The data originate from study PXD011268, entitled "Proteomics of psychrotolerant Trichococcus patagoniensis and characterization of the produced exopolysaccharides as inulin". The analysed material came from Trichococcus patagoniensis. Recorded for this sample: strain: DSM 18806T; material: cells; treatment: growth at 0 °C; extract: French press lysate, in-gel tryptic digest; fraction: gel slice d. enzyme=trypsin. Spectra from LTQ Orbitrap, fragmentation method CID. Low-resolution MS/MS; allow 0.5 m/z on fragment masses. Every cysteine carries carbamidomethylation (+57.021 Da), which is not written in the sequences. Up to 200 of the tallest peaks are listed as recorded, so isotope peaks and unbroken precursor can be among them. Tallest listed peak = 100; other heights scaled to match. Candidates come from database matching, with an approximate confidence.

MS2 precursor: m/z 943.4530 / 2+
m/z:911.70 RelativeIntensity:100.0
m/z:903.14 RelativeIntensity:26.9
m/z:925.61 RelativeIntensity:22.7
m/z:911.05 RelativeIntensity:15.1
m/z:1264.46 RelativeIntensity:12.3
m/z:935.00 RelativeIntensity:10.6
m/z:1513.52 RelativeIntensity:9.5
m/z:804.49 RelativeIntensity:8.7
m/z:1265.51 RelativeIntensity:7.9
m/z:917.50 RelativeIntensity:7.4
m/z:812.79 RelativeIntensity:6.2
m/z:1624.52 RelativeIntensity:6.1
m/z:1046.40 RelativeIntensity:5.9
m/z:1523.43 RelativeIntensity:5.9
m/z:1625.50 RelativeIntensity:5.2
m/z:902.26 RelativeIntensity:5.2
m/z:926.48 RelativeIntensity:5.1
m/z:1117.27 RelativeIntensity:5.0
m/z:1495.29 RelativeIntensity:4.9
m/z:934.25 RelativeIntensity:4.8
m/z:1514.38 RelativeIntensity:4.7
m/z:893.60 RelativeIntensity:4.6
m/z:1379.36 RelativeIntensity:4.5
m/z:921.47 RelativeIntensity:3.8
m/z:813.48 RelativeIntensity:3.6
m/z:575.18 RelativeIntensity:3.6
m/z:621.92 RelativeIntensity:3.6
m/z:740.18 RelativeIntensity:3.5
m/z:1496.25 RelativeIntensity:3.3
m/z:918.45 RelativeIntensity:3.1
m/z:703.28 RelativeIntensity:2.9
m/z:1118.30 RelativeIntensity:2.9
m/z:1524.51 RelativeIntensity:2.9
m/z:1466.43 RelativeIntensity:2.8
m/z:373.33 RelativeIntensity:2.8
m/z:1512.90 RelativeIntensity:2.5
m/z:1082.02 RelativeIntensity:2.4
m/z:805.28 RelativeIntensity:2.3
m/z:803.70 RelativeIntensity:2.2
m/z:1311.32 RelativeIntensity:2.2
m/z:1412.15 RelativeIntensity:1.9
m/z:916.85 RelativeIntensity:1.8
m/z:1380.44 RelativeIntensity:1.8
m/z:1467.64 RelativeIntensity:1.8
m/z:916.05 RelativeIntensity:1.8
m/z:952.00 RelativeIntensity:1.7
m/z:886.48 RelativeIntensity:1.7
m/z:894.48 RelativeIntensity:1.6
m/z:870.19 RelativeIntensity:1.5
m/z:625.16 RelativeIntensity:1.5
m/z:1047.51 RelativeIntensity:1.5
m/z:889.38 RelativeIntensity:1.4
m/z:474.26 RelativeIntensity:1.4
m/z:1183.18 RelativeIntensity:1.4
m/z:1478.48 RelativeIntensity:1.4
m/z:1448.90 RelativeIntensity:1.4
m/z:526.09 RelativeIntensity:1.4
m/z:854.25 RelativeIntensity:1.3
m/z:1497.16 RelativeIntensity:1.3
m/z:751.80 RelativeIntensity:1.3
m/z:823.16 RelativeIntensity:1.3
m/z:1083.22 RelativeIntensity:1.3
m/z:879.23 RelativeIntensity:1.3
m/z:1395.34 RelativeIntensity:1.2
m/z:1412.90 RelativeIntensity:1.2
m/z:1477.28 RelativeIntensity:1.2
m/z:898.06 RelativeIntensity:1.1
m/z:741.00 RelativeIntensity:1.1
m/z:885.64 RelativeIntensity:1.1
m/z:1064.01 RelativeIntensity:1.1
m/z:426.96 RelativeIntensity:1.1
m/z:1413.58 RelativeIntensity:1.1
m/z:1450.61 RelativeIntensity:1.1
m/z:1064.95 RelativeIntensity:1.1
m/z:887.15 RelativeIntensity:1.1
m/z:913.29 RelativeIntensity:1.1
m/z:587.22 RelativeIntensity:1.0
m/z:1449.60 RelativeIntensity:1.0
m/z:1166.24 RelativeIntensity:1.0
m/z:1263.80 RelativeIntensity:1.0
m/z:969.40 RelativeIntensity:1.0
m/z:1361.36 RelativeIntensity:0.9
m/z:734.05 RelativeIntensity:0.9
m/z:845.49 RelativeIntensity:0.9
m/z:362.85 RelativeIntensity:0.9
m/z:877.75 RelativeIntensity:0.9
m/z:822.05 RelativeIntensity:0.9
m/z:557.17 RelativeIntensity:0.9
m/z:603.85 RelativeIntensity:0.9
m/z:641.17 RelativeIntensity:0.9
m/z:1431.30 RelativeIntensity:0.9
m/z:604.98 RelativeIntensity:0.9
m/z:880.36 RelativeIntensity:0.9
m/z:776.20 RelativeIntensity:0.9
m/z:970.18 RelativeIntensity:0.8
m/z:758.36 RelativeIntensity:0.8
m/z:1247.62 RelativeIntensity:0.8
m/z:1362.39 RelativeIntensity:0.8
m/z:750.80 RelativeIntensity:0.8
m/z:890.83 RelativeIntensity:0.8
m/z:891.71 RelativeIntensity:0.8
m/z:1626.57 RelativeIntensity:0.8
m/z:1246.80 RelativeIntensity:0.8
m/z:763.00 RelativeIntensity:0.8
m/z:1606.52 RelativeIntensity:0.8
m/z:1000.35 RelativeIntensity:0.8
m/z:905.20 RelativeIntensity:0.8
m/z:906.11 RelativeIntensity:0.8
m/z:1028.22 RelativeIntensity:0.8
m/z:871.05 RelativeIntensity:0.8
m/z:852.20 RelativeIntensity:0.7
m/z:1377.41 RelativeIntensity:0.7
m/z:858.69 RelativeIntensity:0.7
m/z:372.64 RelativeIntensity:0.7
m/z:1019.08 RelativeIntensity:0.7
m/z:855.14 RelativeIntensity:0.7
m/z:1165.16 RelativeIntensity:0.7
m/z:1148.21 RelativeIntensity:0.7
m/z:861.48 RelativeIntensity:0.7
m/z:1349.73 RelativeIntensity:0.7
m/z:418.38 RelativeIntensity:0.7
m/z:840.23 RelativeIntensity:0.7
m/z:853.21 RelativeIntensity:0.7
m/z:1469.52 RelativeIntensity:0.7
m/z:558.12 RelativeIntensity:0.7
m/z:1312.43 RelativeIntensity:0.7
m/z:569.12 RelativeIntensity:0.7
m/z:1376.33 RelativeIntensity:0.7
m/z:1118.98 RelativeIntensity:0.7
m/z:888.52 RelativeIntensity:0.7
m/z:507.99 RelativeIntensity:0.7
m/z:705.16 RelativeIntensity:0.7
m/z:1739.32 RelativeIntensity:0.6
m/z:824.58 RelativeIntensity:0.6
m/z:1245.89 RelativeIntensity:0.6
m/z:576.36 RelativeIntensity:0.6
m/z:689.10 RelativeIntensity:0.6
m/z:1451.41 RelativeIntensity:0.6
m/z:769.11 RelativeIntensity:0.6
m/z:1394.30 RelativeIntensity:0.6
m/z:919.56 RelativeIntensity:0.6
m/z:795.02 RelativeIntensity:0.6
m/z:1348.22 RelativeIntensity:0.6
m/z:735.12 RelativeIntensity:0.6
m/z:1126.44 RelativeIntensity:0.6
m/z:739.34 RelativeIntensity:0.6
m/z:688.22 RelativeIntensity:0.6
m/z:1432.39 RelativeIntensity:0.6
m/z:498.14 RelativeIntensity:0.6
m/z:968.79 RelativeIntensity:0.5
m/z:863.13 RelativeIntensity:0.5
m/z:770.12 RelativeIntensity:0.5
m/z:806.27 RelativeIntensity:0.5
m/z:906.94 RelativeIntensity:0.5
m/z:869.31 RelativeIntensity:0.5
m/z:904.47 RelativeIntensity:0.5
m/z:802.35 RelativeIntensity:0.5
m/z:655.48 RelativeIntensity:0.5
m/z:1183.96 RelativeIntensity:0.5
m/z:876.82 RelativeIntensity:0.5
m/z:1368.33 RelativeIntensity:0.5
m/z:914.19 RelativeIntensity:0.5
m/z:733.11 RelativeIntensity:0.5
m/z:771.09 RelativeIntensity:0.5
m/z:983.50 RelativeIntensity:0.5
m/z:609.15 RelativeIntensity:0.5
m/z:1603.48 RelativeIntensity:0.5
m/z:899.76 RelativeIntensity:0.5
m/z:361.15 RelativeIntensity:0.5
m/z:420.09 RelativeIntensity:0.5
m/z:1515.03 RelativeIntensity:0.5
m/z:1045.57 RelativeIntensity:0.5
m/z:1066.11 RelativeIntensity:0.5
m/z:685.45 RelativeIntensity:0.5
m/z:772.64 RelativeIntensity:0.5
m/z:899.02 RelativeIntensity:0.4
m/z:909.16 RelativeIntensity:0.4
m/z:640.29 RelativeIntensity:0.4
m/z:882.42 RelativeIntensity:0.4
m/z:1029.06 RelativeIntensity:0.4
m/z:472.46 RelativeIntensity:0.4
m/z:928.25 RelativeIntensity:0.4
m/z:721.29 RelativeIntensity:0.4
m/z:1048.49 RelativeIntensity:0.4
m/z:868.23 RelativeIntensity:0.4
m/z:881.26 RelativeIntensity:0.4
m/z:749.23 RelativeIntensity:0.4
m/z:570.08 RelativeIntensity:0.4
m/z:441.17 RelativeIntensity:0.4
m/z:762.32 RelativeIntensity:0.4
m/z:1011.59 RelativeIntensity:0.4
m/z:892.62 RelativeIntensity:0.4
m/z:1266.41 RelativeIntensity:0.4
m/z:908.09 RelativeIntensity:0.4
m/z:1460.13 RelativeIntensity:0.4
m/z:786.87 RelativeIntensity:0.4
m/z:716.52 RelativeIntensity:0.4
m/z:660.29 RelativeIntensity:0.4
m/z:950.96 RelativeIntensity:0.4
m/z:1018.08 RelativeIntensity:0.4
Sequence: NM(+15.99)TGSDFAEITKTTPEK
Confidence: 99%
Precursor mass error: +7.4 ppm
Intensity explained: 28%
Backbone bonds with an ion: 12 of 16
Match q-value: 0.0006
From protein: Large ribosomal subunit protein uL2 (rplB, A0A2T5IPC1)
Protein positions: 15-31
Organism: Trichococcus patagoniensis
Measured neutral mass: 1884.891 Da
Annotation: y11 (1264.46); b14 (1513.52); y7 (804.49); y11 M+1 (1265.51); y8 (917.50); y15^2 (812.79); y15 (1624.52); y9 (1046.40); y14 (1523.43); y15 M+1 (1625.50); y10 (1117.27); b14-H2O (1495.29); precursor-H2O^2 (934.25); b14 M+1 (1514.38); y12 (1379.36); y5 (575.18); b6 (621.92); b14-H2O M+1 (1496.25); y8 M+1 (918.45); y6 (703.28); y10 M+1 (1118.30); y14 M+1 (1524.51); y13 (1466.43); y15-H2O^2 (803.70); b12 (1311.32); y12 M+1 (1380.44); y9 M+1 (1047.51); b12 M+1 (1312.43); y5 M+1 (576.36)